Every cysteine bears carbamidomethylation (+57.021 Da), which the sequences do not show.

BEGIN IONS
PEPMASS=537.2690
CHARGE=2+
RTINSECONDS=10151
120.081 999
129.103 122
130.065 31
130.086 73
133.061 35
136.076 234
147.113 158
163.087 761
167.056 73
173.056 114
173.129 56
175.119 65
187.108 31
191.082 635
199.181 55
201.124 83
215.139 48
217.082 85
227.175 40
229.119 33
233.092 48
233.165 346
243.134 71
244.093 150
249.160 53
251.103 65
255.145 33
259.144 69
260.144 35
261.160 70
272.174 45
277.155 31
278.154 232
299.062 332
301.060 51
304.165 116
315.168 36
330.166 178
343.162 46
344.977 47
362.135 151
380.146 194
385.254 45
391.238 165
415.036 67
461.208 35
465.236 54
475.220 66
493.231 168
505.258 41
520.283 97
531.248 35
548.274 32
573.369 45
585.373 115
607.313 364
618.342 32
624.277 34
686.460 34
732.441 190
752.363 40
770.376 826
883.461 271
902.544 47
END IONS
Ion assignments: 147.113 -> y1, 278.154 -> y2, 391.238 -> y3, 520.283 -> y4, 607.313 -> y5, 770.376 -> y6, 883.461 -> y7, 191.082 -> b1, 304.165 -> b2, 129.103 -> y1-H2O, 130.086 -> y1-NH3, 260.144 -> y2-H2O, 752.363 -> y6-H2O, 163.087 -> a1, 215.139 -> internal EL-CO, 217.082 -> internal SE, 233.092 -> internal YS-H2O, 243.134 -> internal EL, 249.160 -> internal LY-CO, 251.103 -> internal YS, 277.155 -> internal LY, 330.166 -> internal SEL, 362.135 -> internal YSE-H2O, 380.146 -> internal YSE, 461.208 -> internal SELM, 493.231 -> internal LYSE, 120.081 -> immonium F, 136.076 -> immonium Y
Rank 1: (carb)-FLYSELMK - very strong, 99%
Modified residues: carbamylation on the N-terminus
Monoisotopic mass: 1072.5263 Da
Source protein: Double-stranded RNA-specific adenosine deaminase (ADAR, P55265)
Position in protein: 922-929
Stretches of unproven order: none

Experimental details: Sample source (organism): Homo sapiens. Sample conditions: run type: fraction series; strain: HEK293; material: cells; dose: 250 µg peptide; fraction: 02. Cleaved with trypsin. The peptide ions were fragmented by HCD.